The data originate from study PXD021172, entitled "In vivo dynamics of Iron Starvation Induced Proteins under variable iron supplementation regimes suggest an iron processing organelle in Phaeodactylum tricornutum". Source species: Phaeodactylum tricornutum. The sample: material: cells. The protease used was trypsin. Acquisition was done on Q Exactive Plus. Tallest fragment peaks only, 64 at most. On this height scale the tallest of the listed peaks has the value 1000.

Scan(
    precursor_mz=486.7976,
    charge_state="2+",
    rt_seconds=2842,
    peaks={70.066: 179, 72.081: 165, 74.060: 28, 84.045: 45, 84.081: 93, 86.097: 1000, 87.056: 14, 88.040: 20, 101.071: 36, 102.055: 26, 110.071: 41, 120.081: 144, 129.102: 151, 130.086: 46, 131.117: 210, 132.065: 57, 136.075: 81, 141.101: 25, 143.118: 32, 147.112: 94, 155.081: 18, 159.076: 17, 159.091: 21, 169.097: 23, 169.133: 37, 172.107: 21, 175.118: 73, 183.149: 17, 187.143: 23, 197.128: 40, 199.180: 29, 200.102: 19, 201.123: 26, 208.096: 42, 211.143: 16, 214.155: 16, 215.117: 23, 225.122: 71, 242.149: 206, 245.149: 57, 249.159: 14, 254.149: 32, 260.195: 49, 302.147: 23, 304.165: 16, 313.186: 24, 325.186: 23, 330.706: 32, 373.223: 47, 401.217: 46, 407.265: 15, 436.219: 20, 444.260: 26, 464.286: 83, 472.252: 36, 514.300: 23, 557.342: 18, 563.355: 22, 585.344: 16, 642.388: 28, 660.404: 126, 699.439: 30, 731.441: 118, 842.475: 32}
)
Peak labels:
- 147.112: y1
- 260.195: y2
- 407.265: y3
- 464.286: y4
- 563.355: y5
- 660.404: y6
- 330.706: y6^2
- 731.441: y7
- 242.149: b2
- 313.186: b3
- 129.102: y1-H2O
- 130.086: y1-NH3
- 842.475: y8-NH3
- 225.122: b2-NH3
- 214.155: a2
- 141.101: int AP-CO
- 169.097: int AP
- 169.133: int PV-CO
- 172.107: int QA-CO
- 197.128: int PV
- 200.102: int QA
- 254.149: int PVG
- 304.165: int VGF
- 325.186: int APVG
- 401.217: int PVGF
- 514.300: int PVGFL
- 70.066: imm. P
- 72.081: imm. V
- 84.045: imm. Q-NH3
- 84.081: imm. K-NH3
- 86.097: imm. L/I
- 101.071: imm. Q
- 120.081: imm. F
Sequence: LQAPVGFLK
Certainty: near certain, 99%
Runners-up: -
Modified residues: none; Precursor mass error: +0.3 ppm; Matched intensity: 73%; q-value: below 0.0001; Species: Phaeodactylum tricornutum; Observed mass: 971.581 Da; Residues the ladder does not order: L1-Q2